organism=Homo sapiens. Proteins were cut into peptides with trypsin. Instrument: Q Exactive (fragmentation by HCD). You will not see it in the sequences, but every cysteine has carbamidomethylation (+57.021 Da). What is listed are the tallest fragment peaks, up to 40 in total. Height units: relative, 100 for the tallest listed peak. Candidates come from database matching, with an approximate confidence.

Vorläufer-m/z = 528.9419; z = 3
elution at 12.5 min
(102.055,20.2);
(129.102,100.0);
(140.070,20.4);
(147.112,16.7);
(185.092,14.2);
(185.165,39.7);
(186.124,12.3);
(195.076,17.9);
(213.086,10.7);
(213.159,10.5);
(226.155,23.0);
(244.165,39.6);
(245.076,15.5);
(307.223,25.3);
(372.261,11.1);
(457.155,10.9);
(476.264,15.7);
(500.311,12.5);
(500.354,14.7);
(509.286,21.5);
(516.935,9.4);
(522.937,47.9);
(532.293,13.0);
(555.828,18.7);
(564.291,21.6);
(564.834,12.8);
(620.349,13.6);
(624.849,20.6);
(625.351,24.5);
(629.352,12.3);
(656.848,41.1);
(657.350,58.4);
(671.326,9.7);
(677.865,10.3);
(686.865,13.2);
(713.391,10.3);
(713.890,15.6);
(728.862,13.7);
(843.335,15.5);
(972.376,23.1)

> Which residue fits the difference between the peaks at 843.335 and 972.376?
The distance between the peaks is 129.041, which fits the residue mass of glutamate (E), 129.043.

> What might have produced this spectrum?
(-17.03)-QTDEEKEELKKPK 0.99

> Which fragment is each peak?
{"129.102": "y1-H2O", "522.937": "p-H2O^3", "244.165": "y2", "307.223": "y5^2", "972.376": "b8", "226.155": "y2-H2O", "102.055": "immonium E", "555.828": "y9-H2O^2", "195.076": "b2-H2O", "147.112": "y1", "843.335": "b7", "245.076": "int DE", "500.354": "y4", "185.092": "a2", "620.349": "y10-H2O^2", "686.865": "y11^2", "564.834": "y9^2", "500.311": "y8^2", "629.352": "y10^2", "372.261": "y3", "457.155": "b4", "213.086": "b2", "677.865": "y11-H2O^2", "671.326": "b11^2"}

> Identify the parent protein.
Adipocyte enhancer-binding protein 1 (AEBP1, Q8IUX7), residues 331 to 343.

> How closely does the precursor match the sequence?
The calculated m/z equals 528.9420; accordingly, the error equals -0.2 ppm.

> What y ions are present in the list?
y1, y2, y3, y4, y5, y8, y9, y10 and y11.